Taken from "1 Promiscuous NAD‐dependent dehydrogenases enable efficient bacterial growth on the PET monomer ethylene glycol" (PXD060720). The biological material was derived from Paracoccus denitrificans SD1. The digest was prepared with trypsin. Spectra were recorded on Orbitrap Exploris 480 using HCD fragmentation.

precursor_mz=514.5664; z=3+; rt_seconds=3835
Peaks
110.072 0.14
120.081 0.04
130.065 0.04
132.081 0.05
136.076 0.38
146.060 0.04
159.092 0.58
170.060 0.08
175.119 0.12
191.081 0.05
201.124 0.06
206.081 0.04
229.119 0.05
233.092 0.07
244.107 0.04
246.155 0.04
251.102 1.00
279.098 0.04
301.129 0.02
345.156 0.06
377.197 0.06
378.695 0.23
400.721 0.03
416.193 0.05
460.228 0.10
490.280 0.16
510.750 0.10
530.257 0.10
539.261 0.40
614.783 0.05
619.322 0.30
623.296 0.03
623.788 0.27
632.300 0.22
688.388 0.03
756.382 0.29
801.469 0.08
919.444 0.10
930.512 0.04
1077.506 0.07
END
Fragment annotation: 175.119 is y1; 246.155 is y2; 377.197 is y3; 490.280 is y4; 619.322 is y5; 756.382 is y6; 378.695 is y6++; 919.444 is y7; 460.228 is y7++; 510.750 is y8++; 1077.506 is y9; 539.261 is y9++; 632.300 is y10++; 279.098 is b2; 530.257 is y9-H2O++; 623.296 is y10-H2O++; 623.788 is y10-NH3++; 251.102 is a2; 244.107 is internal-WG; 301.129 is internal-YH; 345.156 is internal-WGT; 110.072 is immonium H; 136.076 is immonium Y; 159.092 is immonium W
Candidates:
1) DYWGTYHELMAR | 99%
Modifications: none | Chemical formula: C70H96N18O20S | Calculated monoisotopic mass: 1540.6769 Da | Error: +0.3 ppm | Backbone bonds with an ion: 10 of 11 | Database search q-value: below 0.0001 | Protein match: Malate dehydrogenase (Oxaloacetate-decarboxylating) (NADP(+))., Phosphate acetyltransferase (Pden_2224, A1B472) | Position in protein: 512-523 | Neutral mass: 1540.677 Da | Order taken from the database: D1-Y2